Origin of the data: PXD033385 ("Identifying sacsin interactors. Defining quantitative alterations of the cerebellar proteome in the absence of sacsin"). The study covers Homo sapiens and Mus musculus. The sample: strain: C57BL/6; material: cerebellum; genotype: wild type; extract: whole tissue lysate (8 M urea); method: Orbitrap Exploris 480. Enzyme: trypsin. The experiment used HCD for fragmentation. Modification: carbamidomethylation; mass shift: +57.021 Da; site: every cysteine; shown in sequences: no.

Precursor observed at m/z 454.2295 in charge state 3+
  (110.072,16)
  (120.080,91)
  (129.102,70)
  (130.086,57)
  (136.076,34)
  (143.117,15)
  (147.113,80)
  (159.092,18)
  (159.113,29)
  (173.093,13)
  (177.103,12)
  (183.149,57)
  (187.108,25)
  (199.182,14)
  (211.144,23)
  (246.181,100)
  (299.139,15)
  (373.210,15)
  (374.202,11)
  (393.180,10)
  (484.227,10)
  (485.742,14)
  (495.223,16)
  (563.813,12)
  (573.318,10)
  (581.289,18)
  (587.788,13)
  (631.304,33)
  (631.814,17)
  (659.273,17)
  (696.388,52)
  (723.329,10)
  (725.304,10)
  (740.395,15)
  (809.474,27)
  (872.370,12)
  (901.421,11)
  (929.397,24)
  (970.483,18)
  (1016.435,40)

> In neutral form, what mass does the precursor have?
1359.667 Da, calculated as (m/z − 1.00728) × 3.

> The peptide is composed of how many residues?
The peptide is 12 residues long.

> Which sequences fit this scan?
{"VSGFTEHIEDVK": "99%"}

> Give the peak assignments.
{"y1": 147.113, "y2": 246.181, "y6": 740.395, "y8": 970.483, "y8 2+": 485.742, "y10 2+": 587.788, "y11 2+": 631.304, "b2": 187.108, "y1-H2O": 129.102, "y1-NH3": 130.086, "a2": 159.113, "int HIED": 495.223, "H immonium": 110.072, "F immonium": 120.080}

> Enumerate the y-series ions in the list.
y1, y2, y6, y8, y10 and y11.

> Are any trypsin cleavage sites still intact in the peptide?
No.